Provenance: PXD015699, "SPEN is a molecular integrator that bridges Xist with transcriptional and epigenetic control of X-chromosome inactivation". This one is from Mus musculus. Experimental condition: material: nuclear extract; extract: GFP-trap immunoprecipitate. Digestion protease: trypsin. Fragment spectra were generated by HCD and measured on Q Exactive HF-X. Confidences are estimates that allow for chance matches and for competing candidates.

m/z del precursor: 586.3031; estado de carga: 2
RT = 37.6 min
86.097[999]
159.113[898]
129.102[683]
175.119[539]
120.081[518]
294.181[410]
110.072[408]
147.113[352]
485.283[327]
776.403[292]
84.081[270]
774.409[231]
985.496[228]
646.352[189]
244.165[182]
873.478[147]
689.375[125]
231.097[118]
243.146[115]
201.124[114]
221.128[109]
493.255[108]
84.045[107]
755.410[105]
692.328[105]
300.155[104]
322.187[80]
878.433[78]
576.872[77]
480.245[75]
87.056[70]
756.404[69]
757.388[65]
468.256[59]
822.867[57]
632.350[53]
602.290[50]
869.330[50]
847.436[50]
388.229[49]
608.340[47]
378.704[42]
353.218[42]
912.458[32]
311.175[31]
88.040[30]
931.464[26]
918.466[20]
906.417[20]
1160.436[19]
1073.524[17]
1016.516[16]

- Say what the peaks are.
  y1 +K at 147.113; y2 +F at 294.181; y4 +AD at 480.245; y5 +K at 608.340; y6 +F at 755.410; y8 +TE at 985.496; y8++ at 493.255; b8 at 878.433; y1-H2O at 129.102; a2 at 159.113; E-H2O immonium at 84.045; K-NH3 immonium at 84.081; D immonium at 88.040; F immonium at 120.081

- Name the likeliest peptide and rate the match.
  SVTEFKADFK (0.99)

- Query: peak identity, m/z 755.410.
  Peak m/z 755.410 -> y6: the last 6 residues (FKADFK), charge 1+.

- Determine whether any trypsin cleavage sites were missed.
  The peptide has 1, after K6.